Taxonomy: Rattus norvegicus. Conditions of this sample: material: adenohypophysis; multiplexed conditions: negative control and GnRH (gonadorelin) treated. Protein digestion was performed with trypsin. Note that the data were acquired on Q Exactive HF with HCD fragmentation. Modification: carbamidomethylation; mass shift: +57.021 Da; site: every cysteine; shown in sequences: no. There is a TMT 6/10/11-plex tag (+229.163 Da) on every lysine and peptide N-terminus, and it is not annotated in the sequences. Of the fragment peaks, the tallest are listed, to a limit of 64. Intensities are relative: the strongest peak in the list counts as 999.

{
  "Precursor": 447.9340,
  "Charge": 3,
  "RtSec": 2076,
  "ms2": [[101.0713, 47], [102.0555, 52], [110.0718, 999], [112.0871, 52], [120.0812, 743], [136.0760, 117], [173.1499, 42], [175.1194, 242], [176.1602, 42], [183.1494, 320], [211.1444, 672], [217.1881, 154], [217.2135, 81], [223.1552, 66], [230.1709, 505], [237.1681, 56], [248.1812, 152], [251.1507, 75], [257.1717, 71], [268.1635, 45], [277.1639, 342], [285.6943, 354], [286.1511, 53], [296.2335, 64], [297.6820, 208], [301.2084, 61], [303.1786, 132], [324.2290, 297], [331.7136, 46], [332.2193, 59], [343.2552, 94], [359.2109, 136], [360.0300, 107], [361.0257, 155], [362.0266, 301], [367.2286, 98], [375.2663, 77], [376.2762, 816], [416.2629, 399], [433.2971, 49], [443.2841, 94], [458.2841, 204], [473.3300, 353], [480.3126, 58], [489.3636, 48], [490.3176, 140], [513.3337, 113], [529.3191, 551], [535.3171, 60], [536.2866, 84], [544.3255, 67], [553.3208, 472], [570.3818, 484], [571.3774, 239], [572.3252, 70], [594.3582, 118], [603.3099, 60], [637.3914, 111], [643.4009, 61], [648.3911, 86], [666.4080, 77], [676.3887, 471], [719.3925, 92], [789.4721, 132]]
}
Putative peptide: EVAFIHIQR - confident, 99%
Formula: C59[13C]4H101N16[15N]O15 | Theoretical neutral mass: 1340.7768 Da | Precursor mass error: +2.5 ppm | Backbone bonds with an ion: 8 of 8 | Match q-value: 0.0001 | Protein: Apical junction component 1 homolog (Ajm1, D3ZTF0) | Protein positions: 894-902 | Observed mass: 1340.780 Da
Explained peaks: 101.0713 -> Q immonium, 102.0555 -> E immonium, 110.0718 -> H immonium, 112.0871 -> R-NH3 immonium, 120.0812 -> F immonium, 175.1194 -> y1, 230.1709 -> whole tag, 277.1639 -> y4++, 286.1511 -> y2-NH3, 303.1786 -> y2, 359.2109 -> b1, 416.2629 -> y3, 458.2841 -> b2, 529.3191 -> b3, 553.3208 -> y4, 648.3911 -> a4, 666.4080 -> y5, 676.3887 -> b4, 789.4721 -> b5